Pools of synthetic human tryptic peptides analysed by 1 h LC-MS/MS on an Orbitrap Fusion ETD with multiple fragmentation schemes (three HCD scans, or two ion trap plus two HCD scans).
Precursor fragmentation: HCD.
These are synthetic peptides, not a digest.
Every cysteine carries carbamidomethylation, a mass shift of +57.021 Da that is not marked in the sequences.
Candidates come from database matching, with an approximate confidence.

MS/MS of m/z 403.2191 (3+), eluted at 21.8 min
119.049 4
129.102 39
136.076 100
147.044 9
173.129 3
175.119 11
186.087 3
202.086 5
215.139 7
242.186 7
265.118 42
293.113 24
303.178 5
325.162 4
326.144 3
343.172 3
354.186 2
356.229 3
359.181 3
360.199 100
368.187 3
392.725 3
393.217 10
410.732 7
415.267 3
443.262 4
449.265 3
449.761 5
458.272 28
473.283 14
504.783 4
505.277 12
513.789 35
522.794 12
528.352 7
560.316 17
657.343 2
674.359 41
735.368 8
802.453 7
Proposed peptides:
1. YEIKNSLGQR 0.99
Modifications: none
Chemical formula: C52H86N16O17
Calculated monoisotopic mass: 1206.6357 Da
Intensity explained: 81%
Backbone bonds with an ion: 9 of 9
Fragment matches: 175.12 is y1, 303.18 is y2, 360.20 is y3, 473.28 is y4, 560.32 is y5, 674.36 is y6, 802.45 is y7, 458.27 is y8++, 522.79 is y9++, 293.11 is b2, 735.37 is b6, 368.19 is b6++, 343.17 is y3-NH3, 392.73 is y7-H2O++, 393.22 is y7-NH3++, 449.27 is y8-H2O++, 449.76 is y8-NH3++, 513.79 is y9-H2O++, 359.18 is b6-H2O++, 265.12 is a2, 186.09 is int GQ, 242.19 is int IK, 356.23 is int IKN, 443.26 is int IKNS, 136.08 is imm. Y